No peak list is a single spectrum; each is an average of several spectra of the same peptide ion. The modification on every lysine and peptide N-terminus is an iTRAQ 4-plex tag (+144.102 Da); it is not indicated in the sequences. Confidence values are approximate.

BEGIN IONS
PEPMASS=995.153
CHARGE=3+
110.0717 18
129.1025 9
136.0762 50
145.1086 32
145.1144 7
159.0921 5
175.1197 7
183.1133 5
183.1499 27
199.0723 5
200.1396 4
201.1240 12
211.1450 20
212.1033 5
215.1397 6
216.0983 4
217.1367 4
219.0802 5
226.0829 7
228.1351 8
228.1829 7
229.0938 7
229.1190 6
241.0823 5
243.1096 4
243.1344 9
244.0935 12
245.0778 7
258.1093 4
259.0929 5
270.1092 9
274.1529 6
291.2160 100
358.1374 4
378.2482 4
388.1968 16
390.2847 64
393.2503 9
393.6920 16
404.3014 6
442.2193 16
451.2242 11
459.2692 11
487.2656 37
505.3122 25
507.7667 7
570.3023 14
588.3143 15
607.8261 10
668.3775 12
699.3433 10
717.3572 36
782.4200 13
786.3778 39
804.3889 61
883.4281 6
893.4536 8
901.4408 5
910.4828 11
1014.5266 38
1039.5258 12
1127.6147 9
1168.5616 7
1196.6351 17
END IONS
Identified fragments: 136.0762 = Imm-Y; 145.1086 = intact tag; 183.1133 = internal-VT-H2O; 183.1499 = internal-PI-CO; 201.1240 = internal-VT; 211.1450 = internal-PI; 215.1397 = internal-IE-CO; 216.0983 = internal-EN-CO; 219.0802 = internal-SM; 226.0829 = internal-EN-H2O; 229.0938 = internal-NN; 241.0823 = internal-EE-H2O; 243.1096 = internal-QN; 243.1344 = internal-IE; 244.0935 = internal-EN; 258.1093 = internal-EQ; 259.0929 = internal-EE; 274.1529 = b1; 291.2160 = y1; 358.1374 = internal-ENN; 388.1968 = b2; 390.2847 = y2; 459.2692 = a3; 487.2656 = b3; 505.3122 = y3; 570.3023 = b4-H2O; 588.3143 = b4; 668.3775 = y4; 699.3433 = b5-H2O; 717.3572 = b5; 782.4200 = y5; 786.3778 = b6-H2O; 804.3889 = b6; 883.4281 = b7-H2O; 893.4536 = y6-NH3; 901.4408 = b7; 910.4828 = y6; 1014.5266 = b8; 1039.5258 = y7; 1127.6147 = b9; 1168.5616 = y8; 1196.6351 = b10-H2O
Best candidate: ENVTESPIISMIENNEEQNYDVK
Confidence in the match: near certain, 99%
Also possible: none
Modified residues: only the fixed ones; Molecular formula: C121[13C]6H203N31[15N]2O47S; Calculated monoisotopic mass: 2982.4372 Da; Matched intensity: 81%; Backbone bonds with an ion: 17 of 22

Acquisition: The analysed material came from Plasmodium falciparum. The technique used to fragment the peptides was HCD.